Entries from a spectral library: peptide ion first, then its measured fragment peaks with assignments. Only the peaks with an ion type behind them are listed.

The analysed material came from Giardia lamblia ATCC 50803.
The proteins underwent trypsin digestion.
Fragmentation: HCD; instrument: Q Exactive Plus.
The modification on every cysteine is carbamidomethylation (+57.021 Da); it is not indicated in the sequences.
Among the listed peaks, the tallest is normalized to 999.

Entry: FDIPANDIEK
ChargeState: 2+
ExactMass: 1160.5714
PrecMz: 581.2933
peak_list:
  84.05: 26  # imm. E-H2O
  84.08: 24  # imm. K-NH3
  86.10: 999  # imm. L/I
  87.06: 41  # imm. N
  88.04: 10  # imm. D
  102.06: 19  # imm. E
  120.08: 235  # imm. F
  129.10: 54  # y1-H2O
  130.09: 20  # y1-NH3
  141.10: 24  # PA-CO internal
  147.11: 44  # y1
  158.09: 11  # AN-CO internal
  169.10: 20  # PA internal
  186.09: 20  # AN internal
  215.14: 111  # IE-CO internal
  235.11: 140  # a2
  243.13: 21  # IE internal
  263.10: 422  # b2
  276.16: 25  # y2
  283.14: 31  # PAN internal
  376.19: 20  # b3
  389.24: 37  # y3
  393.70: 272  # y7²⁺
  398.17: 156  # PAND internal
  450.25: 22  # y8²⁺
  504.27: 26  # y4
  511.25: 79  # PANDI internal
  618.31: 42  # y5
  640.29: 48  # PANDIE internal
  689.35: 80  # y6
  769.38: 23  # y7-NH3
  786.40: 780  # y7
  899.49: 51  # y8
  1014.50: 21  # y9
Posterior probability: 99%

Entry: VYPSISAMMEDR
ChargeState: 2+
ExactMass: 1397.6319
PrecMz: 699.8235
peak_list:
  136.08: 936  # imm. Y
  157.10: 280  # PS-CO internal
  167.08: 246  # PS-H2O internal
  173.13: 125  # SI-CO internal
  175.12: 466  # y1
  185.09: 672  # PS internal
  201.12: 164  # SI internal
  235.14: 910  # a2
  263.14: 284  # b2
  280.17: 296  # PSI-H2O internal
  290.15: 178  # y2
  298.18: 176  # PSI internal
  385.21: 102  # PSIS internal
  419.19: 74  # y3
  550.23: 175  # y4
  568.76: 717  # y10²⁺
  681.27: 302  # y5
  752.31: 361  # y6
  839.34: 999  # y7
  952.42: 435  # y8
  1039.45: 547  # y9
  1136.51: 927  # y10
Posterior probability: 99%